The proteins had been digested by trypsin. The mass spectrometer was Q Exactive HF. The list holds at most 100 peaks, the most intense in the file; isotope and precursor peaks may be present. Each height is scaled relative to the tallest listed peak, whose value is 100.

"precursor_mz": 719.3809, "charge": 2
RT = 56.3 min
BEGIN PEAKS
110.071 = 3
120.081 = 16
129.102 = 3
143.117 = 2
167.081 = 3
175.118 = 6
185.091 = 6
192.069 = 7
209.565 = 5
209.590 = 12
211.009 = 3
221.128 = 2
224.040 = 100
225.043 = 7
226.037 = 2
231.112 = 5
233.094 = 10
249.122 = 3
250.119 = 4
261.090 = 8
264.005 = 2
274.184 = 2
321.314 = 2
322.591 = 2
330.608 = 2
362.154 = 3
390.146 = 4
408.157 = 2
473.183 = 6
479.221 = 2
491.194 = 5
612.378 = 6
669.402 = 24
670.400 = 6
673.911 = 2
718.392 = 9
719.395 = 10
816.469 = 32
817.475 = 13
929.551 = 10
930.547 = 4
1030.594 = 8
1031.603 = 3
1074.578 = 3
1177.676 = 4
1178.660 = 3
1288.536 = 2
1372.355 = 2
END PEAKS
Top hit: EMFTLFGPQLVR, confident
Mods: none | Calculated monoisotopic mass: 1436.7486 Da | Error: -0.9 ppm | Share of listed intensity explained: 46% | Backbone bonds with an ion: 8 of 11 | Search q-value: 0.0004 | Precursor neutral mass: 1436.747 Da | Order taken from the database: E1-M2, P8-L10
Peaks accounted for: {"816.469": "y7", "669.402": "y6", "120.081": "immonium F", "817.475": "y7 isotope", "233.094": "a2", "929.551": "y8", "1030.594": "y9", "261.090": "b2", "612.378": "y5", "175.118": "y1", "670.400": "y6 isotope", "491.194": "b4-H2O", "231.112": "internal FT-H2O", "390.146": "b3-H2O", "930.547": "y8 isotope", "1177.676": "y10", "1031.603": "y9 isotope", "249.122": "internal FT", "221.128": "internal FT-CO", "274.184": "y2", "408.157": "b3"}